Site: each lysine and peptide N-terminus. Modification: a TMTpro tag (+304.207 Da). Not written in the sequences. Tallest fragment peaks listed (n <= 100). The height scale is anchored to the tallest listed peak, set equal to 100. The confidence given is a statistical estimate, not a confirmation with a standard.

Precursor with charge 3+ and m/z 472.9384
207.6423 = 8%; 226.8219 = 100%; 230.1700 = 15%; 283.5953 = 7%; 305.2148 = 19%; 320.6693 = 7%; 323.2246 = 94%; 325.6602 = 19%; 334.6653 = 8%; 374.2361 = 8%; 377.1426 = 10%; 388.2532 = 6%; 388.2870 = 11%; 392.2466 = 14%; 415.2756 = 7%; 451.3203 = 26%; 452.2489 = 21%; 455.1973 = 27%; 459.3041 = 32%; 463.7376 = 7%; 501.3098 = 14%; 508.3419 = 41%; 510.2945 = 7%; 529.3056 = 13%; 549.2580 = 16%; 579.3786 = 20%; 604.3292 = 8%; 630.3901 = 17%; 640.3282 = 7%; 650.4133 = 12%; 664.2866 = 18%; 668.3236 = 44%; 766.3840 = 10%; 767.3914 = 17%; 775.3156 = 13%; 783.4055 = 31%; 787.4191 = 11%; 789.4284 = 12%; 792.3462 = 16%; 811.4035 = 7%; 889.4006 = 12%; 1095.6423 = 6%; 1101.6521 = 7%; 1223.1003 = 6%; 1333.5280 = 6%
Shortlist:
- M(+15.99)SEVAAGK (secure)
Formula: C48[13C]14H107N11[15N]4O19S
Theoretical neutral mass: 1415.7939 Da
Share of listed intensity explained: 26%
Protein match: Flagellar hook protein FlgE (flgE, Q6MHY9)
Measured neutral mass: 1415.793 Da
Stretches of unproven order: S2-E3
Fragment ions:
mz,ion
451.3203,y1
508.3419,y2
579.3786,y3
650.4133,y4
452.2489,b1
668.3236,b3
767.3914,b4
604.3292,b3-CH4SO
640.3282,a3
305.2148,whole tag

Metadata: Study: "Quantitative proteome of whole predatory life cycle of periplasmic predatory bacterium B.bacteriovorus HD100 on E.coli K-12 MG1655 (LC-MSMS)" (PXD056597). Organism: Bdellovibrio bacteriovorus HD100. Experimental condition: strain: HD100 and K-12 MG1655; material: cell pellet; genotype: wild type; medium: Ca/HEPES buffer. Protein digestion was performed with trypsin. The mass spectrometer was Orbitrap Fusion Lumos.